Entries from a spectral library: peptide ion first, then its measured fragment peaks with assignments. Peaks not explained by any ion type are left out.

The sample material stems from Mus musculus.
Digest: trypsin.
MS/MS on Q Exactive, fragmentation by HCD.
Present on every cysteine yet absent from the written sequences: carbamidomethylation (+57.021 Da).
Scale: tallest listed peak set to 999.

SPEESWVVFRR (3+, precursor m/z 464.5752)
(102.056 159) [imm(E)]
(112.088 101) [imm(R-NH3)]
(120.082 999) [imm(F)]
(157.098 281) [a2+]
(158.093 83) [y1-NH3+]
(159.092 243) [imm(W)]
(175.120 532) [y1+]
(185.093 119) [b2+]
(431.759 56) [y6++]
(435.566 120) [y10+++]
(461.266 64) [y3-NH3+]
(475.276 127) [y7++]
(539.797 331) [y8++]
(560.333 94) [y4-NH3+]
(577.356 71) [y4+]
(595.312 139) [y9-H2O++]
(604.317 387) [y9++]
Chance of being right: 99%

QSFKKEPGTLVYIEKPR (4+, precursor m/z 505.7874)
(155.081 122) [int(PG)]
(175.119 321) [y1+]
(187.144 191) [int(TL-CO)]
(198.087 108) [b2-H2O+]
(215.139 201) [int(TL)]
(238.118 127) [int(PGT-H2O)]
(240.135 170) [int(KE-H2O)]
(255.145 169) [y2-NH3+]
(256.129 130) [int(PGT)]
(258.145 80) [int(KE)]
(272.172 467) [y2+]
(321.700 79) [y5++]
(345.153 83) [b3-H2O+]
(366.191 113) [b6-NH3++]
(369.214 236) [int(PGTL)]
(400.266 446) [y3+]
(424.915 86) [y11+++]
(468.282 130) [int(IEKP)]
(493.264 116) [b9-H2O++]
(501.534 144) [parent-NH3++++]
(501.784 174) [parent-NH3++++ 13C]
(511.301 130) [y4-H2O+]
(529.309 999) [y4+]
(550.297 231) [b10-NH3++]
(599.833 119) [b11-NH3++]
(600.333 154) [b11-NH3++ 13C]
(625.367 83) [y5-NH3+]
(636.867 116) [y11++]
(681.363 151) [b12-NH3++]
(731.373 92) [b6-NH3+]
(805.454 619) [y6+]
(904.527 180) [y7+]
Chance of being right: 99%

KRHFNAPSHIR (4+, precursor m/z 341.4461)
(110.072 907) [imm(H)]
(112.088 209) [imm(R-NH3)]
(120.082 999) [imm(F)]
(129.113 48) [imm(R)]
(157.110 82) [y1-H2O+]
(158.094 218) [y1-NH3+]
(175.120 642) [y1+]
(268.177 146) [b2-NH3+]
(285.205 81) [b2+]
(288.205 157) [y2+]
(405.237 42) [b3-NH3+]
(425.264 65) [y3+]
(512.298 126) [y4+]
(609.351 79) [y5+]
Chance of being right: 99%

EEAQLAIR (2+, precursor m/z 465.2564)
(84.045 279) [imm(E-H2O)]
(86.097 999) [imm(L/I)]
(101.072 265) [imm(Q)]
(102.056 119) [a1+]
(158.092 51) [y1-NH3+]
(175.119 284) [y1+]
(231.098 167) [a2+]
(241.081 141) [b2-H2O+]
(259.093 74) [b2+]
(288.203 112) [y2+]
(312.119 114) [b3-H2O+]
(359.240 290) [y3+]
(472.326 352) [y4+]
(583.358 104) [y5-NH3+]
(600.379 103) [y5+]
(671.420 197) [y6+]
Chance of being right: 99%